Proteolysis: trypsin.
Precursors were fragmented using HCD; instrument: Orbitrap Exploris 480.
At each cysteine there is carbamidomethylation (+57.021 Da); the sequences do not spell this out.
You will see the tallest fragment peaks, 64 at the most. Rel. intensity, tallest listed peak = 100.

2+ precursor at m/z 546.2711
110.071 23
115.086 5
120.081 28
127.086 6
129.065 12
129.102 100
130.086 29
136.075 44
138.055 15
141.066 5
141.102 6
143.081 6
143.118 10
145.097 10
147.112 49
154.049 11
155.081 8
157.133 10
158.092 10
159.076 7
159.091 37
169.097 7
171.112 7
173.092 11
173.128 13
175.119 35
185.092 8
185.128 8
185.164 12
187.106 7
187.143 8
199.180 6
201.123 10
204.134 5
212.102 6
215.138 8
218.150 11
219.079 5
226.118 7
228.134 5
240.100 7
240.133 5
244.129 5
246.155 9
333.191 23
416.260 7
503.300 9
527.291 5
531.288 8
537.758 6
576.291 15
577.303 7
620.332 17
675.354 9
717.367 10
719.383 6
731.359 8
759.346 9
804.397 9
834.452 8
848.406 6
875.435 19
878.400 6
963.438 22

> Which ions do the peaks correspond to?
mz,ion
147.112,y1
333.191,y2
503.300,y4
719.383,y6
848.406,y7
963.438,y8
244.129,b2
759.346,b7
129.102,y1-H2O
130.086,y1-NH3
226.118,b2-H2O
731.359,a7
537.758,p-NH3^2
159.091,imm W

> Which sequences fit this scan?
KDETDGLWK
Confidence: 99%

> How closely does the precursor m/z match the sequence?
Theory gives m/z 546.2720; the error is then -1.7 ppm.

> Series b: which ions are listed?
b2 and b7.

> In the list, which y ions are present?
y1, y2, y4, y6, y7 and y8.

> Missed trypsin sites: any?
It contains 1, located after K1.